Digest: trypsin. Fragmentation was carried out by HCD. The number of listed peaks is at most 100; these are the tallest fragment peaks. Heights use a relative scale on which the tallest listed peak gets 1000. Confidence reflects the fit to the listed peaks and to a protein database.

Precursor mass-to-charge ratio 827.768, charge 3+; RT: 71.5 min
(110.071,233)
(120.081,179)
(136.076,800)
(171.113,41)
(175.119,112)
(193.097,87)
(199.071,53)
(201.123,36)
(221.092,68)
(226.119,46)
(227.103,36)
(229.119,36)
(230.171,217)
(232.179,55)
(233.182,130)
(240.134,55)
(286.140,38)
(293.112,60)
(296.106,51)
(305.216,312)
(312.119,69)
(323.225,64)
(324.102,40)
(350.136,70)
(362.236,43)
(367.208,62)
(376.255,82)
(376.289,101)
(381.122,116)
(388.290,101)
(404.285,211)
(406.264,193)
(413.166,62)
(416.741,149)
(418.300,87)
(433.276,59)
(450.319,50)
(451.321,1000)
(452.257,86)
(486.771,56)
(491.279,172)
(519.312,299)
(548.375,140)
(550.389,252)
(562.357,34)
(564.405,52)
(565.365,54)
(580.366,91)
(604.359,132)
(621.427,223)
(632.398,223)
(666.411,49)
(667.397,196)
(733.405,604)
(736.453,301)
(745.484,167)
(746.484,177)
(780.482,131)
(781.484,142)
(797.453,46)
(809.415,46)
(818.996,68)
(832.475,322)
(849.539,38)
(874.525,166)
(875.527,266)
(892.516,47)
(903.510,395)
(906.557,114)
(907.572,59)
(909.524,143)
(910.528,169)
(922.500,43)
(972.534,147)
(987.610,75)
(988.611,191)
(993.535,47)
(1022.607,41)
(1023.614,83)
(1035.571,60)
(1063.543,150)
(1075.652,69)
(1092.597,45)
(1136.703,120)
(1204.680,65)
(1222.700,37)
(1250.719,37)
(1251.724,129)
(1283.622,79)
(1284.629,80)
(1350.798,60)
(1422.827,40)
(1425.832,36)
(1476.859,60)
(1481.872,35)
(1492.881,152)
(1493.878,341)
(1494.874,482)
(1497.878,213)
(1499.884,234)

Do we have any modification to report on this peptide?
Yes, modified as follows: a TMTpro tag on the N-terminus, carbamidomethylation on C7 and a TMTpro tag on K17.

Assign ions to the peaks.
451.32 -> y1 | 550.39 -> y2 | 621.43 -> y3 | 736.45 -> y4 | 849.54 -> y5 | 906.56 -> y6 | 376.26 -> b1 | 491.28 -> b2 | 604.36 -> b3 | 733.41 -> b4 | 832.48 -> b5 | 903.51 -> b6 | 1063.54 -> b7 | 1283.62 -> b9 | 286.14 -> GID internal | 350.14 -> GYE internal | 381.12 -> C(+57.02)YG internal | 136.08 -> imm. Y | 305.22 -> tag ion | 1284.63 -> b9 isotope

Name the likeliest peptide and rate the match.
(+304.21)-ADIEVAC(+57.02)YGYEGIDAVK(+304.21) (secure)

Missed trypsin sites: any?
No, none.

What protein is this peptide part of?
Eukaryotic translation initiation factor 2 subunit 1 (EIF2S1, P05198), residues 193 to 209.

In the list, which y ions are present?
y1, y2, y3, y4, y5 and y6.

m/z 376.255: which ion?
The peak at m/z 376.255 is the ion b1, which here means the first residue (A), charge 1+.